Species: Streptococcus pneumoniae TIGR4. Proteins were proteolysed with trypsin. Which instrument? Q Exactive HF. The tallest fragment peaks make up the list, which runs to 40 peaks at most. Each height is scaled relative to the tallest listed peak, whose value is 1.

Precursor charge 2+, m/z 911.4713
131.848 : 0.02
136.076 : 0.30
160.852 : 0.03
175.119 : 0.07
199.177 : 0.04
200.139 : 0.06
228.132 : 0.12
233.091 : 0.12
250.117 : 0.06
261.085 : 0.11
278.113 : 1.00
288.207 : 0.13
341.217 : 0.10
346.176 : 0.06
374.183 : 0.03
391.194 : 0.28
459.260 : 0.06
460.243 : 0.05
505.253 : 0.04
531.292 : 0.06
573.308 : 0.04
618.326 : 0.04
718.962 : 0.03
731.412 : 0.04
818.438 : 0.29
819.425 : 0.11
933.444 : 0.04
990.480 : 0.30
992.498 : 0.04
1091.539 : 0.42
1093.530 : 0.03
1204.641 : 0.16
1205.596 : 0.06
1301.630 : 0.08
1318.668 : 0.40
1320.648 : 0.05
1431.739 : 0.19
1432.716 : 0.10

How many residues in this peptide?
16 residues.

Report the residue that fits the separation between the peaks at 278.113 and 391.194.
Observed 113.081, residue mass 113.084, matched to leucine or isoleucine (L/I).

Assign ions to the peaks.
y1 +R = 175.119; y2 +L = 288.207; y4 +NE = 531.292; y7 +SSL = 818.438; y9 +GD = 990.480; y11 +LT = 1204.641; y12 +N = 1318.668; y13 +I = 1431.739; b2 +YN = 278.113; b3 +I = 391.194; b5 +IN = 618.326; b6 +L = 731.412; b10 = 1091.539; y12-NH3 = 1301.630; b2-NH3 = 261.085; a2 = 250.117; internal NII = 341.217; Y immonium = 136.076

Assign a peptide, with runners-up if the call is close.
YNIINLTGDSSLNELR - 99%

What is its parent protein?
UDP-N-acetylglucosamine--N-acetylmuramyl-(pentapeptide) pyrophosphoryl-undecaprenol N-acetylglucosamine transferase (murG, P0CB60), residues 216 to 231.

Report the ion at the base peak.
The signal at m/z 278.113 is annotated b2: the first 2 residues (YN), charge 1+.

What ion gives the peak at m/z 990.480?
Identity of m/z 990.480: y9 - the last 9 residues (GDSSLNELR), charge 1+.